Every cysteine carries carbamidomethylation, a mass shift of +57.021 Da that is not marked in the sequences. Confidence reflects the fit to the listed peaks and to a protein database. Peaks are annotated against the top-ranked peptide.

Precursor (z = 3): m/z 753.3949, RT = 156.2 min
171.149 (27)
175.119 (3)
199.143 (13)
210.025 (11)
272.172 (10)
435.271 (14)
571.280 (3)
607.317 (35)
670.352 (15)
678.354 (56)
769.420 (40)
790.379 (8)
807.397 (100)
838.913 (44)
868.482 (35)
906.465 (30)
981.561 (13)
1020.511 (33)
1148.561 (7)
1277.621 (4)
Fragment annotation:
* 807.40 = y7
* 678.35 = y6
* 769.42 = b8
* 868.48 = b9
* 607.32 = y5
* 1020.51 = y9
* 906.47 = y8
* 171.15 = a2
* 670.35 = b7
* 435.27 = y3
* 199.14 = b2
* 981.56 = b10
* 790.38 = y7-NH3
* 1148.56 = y10
* 1277.62 = y11
* 175.12 = y1
ID: VVDGKGNVVLEQNVEAGDIFR
Conf.: 0.99
Calculated mass: 2257.1703 Da
Explained intensity: 86%
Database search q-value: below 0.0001
Source protein: Isocitrate dehydrogenase [NADP] (idh, Q88FS1)
Organism: Pseudomonas putida

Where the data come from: The sample analysed here came from Pseudomonas putida KT2440. Cleaved with trypsin. The instrument was LTQ Orbitrap XL.